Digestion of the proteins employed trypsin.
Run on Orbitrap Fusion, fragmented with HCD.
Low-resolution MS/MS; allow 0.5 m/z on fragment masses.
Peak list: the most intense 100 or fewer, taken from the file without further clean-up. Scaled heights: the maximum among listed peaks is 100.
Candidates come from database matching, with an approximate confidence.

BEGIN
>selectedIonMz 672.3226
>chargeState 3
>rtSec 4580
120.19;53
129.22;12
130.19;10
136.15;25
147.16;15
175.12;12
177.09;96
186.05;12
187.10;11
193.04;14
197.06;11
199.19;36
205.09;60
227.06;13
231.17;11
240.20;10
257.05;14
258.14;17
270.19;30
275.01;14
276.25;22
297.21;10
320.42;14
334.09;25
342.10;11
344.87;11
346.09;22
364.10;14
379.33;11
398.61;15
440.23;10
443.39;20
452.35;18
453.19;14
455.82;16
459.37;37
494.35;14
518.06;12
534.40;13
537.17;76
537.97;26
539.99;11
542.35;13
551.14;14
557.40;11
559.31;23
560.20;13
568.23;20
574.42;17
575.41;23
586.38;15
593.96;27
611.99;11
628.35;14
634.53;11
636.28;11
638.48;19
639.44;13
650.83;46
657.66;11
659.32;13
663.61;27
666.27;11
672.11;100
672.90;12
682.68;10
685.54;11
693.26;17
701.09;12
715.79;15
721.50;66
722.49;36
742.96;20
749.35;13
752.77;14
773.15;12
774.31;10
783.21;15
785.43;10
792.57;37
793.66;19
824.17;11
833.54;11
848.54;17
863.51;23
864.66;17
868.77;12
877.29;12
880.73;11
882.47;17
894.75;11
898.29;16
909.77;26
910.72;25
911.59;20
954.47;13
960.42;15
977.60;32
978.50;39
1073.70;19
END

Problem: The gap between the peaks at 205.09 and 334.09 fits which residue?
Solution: Subtraction gives 129.00, which matches the residue mass of glutamate (E) (129.04).

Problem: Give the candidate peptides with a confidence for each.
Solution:
- GFEYAEQNVNAAFDLAQK, 99%

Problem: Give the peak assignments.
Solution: immonium F at 120.19 | immonium Y at 136.15 | y1 at 147.16 | a2 at 177.09 | b2 at 205.09 | b3 at 334.09 | y3 at 346.09 | y4 at 459.37 | b5 at 568.23 | y5 at 574.42 | y6 or b13^2 at 721.50 | y7 at 792.57 | y7 isotope at 793.66 | y8 at 863.51 | y9 at 977.60

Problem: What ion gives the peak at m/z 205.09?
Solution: For m/z 205.09, the assignment is b2: the first 2 residues (GF), charge 1+.